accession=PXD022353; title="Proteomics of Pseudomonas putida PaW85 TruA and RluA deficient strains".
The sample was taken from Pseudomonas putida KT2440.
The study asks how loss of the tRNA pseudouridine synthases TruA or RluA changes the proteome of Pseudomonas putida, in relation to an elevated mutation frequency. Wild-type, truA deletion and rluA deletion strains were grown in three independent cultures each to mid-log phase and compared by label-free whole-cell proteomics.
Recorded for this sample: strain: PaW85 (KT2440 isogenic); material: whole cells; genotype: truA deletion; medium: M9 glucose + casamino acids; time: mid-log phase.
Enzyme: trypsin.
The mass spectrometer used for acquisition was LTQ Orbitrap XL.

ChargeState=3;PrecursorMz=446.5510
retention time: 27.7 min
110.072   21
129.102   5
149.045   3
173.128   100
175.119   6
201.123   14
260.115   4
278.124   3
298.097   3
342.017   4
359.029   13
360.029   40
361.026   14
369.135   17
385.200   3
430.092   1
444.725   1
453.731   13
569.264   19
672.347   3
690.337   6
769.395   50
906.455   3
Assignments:
175.119 → y1
672.347 → y6
769.395 → y7
385.200 → y7²⁺
906.455 → y8
453.731 → y8²⁺
569.264 → y10²⁺
201.123 → b2
444.725 → y8-H2O²⁺
173.128 → a2
298.097 → int C[Carbamidomethyl]H
369.135 → int AC[Carbamidomethyl]H
110.072 → H immonium
Best candidate: SLAC[Carbamidomethyl]HPASTTHR
Reliability: highly likely, 90%
Mods: carbamidomethylation on C4
Calculated monoisotopic mass: 1336.6306 Da
Mass error: +0.4 ppm
Intensity explained: 73%
Protein: O-acetylhomoserine (Thiol)-lyase (PP_2528, Q88JW9)
Protein positions: 372-383
Protein's organism: Pseudomonas putida
Observed mass: 1336.631 Da